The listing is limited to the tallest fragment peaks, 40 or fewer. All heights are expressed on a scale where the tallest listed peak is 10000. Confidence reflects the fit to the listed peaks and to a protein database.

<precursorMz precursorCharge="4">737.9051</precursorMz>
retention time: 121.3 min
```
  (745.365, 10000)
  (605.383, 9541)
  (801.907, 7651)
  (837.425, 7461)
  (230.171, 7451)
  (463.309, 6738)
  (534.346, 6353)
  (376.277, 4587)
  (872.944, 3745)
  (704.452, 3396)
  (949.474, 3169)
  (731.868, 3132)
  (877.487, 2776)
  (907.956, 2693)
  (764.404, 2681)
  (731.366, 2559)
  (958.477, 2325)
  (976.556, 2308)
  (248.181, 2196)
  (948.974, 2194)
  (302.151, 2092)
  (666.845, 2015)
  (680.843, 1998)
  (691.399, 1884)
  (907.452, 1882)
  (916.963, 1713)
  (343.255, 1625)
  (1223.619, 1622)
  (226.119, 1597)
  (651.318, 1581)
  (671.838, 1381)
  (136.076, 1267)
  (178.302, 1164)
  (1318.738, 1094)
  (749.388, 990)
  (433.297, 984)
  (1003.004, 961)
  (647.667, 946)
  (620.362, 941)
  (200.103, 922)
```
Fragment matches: y1 = 376.277; y2 = 463.309; y3 = 534.346; y4 = 605.383; y5 = 704.452; b3 = 651.318; b4 = 764.404; b5 = 877.487; b6 = 976.556; b8 = 1223.619; b9(2+) = 680.843; b10(2+) = 745.365; b11(2+) = 801.907; b12(2+) = 837.425; b13(2+) = 872.944; b9-18(2+) = 671.838; b14-18(2+) = 907.452; internal AQ = 200.103; imm. Y = 136.076; tag ion = 230.171; b14-18(2+) iso1 = 907.956
Putative IDs:
1. (+229.16)-YEELIVC(+57.02)SHEIAASTAQLVAASK(+229.16), 0.99
PTMs: a TMT 6/10/11-plex tag on the N-terminus, carbamidomethylation on C7 and a TMT 6/10/11-plex tag on K23 | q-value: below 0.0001 | Source protein: Huntingtin-interacting protein 1-related protein (Hip1r, Q9JKY5) | Protein positions: 900-922 | Neutral mass: 2947.591 Da | Residues whose order the peaks leave open: Y1-E3, C7-S8, S14-L18

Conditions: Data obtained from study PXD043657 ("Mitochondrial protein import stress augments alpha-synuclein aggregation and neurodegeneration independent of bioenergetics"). Material from Mus musculus was analysed. Protease: trypsin. The mass spectrometer was Orbitrap Fusion Lumos.